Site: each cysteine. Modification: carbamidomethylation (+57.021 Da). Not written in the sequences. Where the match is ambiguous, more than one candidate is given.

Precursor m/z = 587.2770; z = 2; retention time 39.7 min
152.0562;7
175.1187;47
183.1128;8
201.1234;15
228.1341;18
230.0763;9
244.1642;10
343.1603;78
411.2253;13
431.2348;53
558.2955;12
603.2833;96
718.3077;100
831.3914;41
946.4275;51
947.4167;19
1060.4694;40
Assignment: INDIDGDGQAR
Certainty: high
Mods: none
Monoisotopic mass: 1172.5422 Da
Mass error: -2.3 ppm
Explained intensity: 86%
Source protein: Type I secretion target repeat protein (SPO1626, Q5LSY8)
Location: 432-442
Precursor neutral mass: 1172.539 Da
Order not shown by the fragments: G6-D7, G8-A10
Fragment matches:
y1: 175.12
b2: 228.13
int. ND: 230.08
b3: 343.16
y4: 431.23
y6: 603.28
y7: 718.31
y8: 831.39
y9: 946.43
y10: 1060.47

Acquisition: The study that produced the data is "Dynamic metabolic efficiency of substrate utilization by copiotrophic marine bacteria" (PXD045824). The study covers Alteromonas macleodii and Ruegeria pomeroyi DSS-3. The enzyme used for digestion was trypsin. MS instrument: Orbitrap Fusion.